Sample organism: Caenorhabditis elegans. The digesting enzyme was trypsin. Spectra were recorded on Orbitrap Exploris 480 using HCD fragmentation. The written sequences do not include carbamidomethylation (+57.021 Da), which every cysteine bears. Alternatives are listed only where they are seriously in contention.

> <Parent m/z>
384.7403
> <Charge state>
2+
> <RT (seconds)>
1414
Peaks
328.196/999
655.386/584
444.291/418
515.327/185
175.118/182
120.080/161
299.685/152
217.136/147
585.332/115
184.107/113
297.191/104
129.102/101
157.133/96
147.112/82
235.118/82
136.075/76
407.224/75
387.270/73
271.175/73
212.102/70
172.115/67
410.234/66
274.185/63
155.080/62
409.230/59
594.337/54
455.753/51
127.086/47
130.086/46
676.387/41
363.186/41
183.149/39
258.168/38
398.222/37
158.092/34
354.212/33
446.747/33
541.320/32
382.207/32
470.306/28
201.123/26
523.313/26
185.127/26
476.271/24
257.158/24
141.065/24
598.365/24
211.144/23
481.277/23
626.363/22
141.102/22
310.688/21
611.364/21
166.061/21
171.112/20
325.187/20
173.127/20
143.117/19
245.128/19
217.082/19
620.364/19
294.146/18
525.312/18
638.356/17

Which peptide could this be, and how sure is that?
LGT[-18.0106]AGLVR
Assignment confidence: fairly confident, 90%

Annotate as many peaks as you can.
{"175.118": "y1 +R", "274.185": "y2 +V", "387.270": "y3 +L", "444.291": "y4 +G", "515.327": "y5 +A", "258.168": "y5^2+", "598.365": "y6 +T[-18.0106]", "299.685": "y6^2+", "655.386": "y7 +G", "328.196": "y7^2+", "171.112": "b2 +LG", "325.187": "b4 +T[-18.0106]A", "382.207": "b5 +G", "158.092": "y1-NH3", "257.158": "y2-NH3", "638.356": "y7-NH3", "143.117": "a2", "297.191": "a4", "354.212": "a5", "127.086": "internal-T[-18.0106]A-CO", "141.065": "internal-GT[-18.0106]", "155.080": "internal-T[-18.0106]A", "212.102": "internal-GT[-18.0106]A"}

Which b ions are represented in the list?
b2, b4 and b5.

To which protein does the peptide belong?
T-complex protein 1 subunit epsilon (cct-5, P47209), residues 352 to 359.

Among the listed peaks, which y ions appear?
y1, y2, y3, y4, y5, y6 and y7.